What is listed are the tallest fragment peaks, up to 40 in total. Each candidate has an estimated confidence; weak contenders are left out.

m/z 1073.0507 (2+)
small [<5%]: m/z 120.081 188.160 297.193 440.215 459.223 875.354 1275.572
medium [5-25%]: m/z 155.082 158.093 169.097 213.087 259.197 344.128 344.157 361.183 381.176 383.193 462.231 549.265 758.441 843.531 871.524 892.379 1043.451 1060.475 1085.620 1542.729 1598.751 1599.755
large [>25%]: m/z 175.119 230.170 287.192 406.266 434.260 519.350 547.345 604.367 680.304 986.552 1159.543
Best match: (+229.16)-GFIGPGIDVPAPDMSTGER
How sure: confident
Calculated monoisotopic mass: 2144.0775 Da | Bond coverage: 14 of 18 | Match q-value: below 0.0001 | Organism: Mus musculus | Observed mass: 2144.087 Da | Stretches of unproven order: P5-G6, P10-A11, P12-D13, G17-E18
Interpreted peaks: imm(F) 120.081, GP internal 155.082, y1-NH3 158.093, PA internal 169.097, y1 175.119, PD internal 213.087, intact tag 230.170, a1 259.197, b1 287.192, PDM internal 344.128, y3-NH3 344.157, y3 361.183, PAPD internal 381.176, PGID internal 383.193, a2 406.266, b2 434.260, y4 462.231, a3 519.350, b3 547.345, y5 549.265, b4 604.367, y6 680.304, b6 758.441, a7 843.531, b7 871.524, y8-NH3 875.354, y8 892.379, b8 986.552, y10-NH3 1043.451, y10 1060.475, b9 1085.620, y11 1159.543, y16 1598.751, y16 iso1 1599.755

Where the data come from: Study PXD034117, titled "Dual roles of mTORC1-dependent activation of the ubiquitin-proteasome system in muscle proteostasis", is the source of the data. Sample species: Mus musculus. Sample conditions: material: skeletal muscle. Protein cleavage by trypsin. The mass spectrometer was Q Exactive HF.